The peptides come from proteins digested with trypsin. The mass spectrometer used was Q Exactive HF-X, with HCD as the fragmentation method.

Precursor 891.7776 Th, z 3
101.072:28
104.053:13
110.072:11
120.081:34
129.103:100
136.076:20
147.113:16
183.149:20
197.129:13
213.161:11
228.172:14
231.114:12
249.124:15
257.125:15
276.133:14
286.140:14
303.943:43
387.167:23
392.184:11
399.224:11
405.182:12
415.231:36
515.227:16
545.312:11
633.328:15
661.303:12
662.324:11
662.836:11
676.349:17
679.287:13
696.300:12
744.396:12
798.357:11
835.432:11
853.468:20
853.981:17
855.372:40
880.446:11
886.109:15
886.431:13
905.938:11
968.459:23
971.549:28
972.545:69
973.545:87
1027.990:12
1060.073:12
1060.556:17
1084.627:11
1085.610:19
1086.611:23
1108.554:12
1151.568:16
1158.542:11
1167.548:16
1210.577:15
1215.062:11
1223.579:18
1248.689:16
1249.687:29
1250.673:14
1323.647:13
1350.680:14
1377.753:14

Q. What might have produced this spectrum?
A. KVLYDLMNMLELNQLGHMDGPGGK
Match confidence: 0.99

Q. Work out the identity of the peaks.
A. 101.072 -> imm. Q | 104.053 -> imm. M | 110.072 -> imm. H | 129.103 -> y1-H2O | 136.076 -> imm. Y | 147.113 -> y1 | 228.172 -> b2 | 392.184 -> internal LYD | 415.231 -> y5 | 661.303 -> y7 | 662.324 -> y13^2+ | 798.357 -> y8 | 855.372 -> y9 | 886.109 -> prec-NH3^3+ | 905.938 -> y17^2+ | 968.459 -> y10 | 1027.990 -> y19^2+ | 1108.554 -> b9 | 1158.542 -> b20^2+ | 1210.577 -> y12 | 1215.062 -> y22-NH3^2+ | 1223.579 -> y22^2+ | 1323.647 -> y13 | 1350.680 -> b11
Probable co-eluting peptide: EFQQYLPVVMGPLMK [z=2] - 545.312 -> y5 | 676.349 -> y6 | 696.300 -> b5 | 971.549 -> y9 | 1084.627 -> y10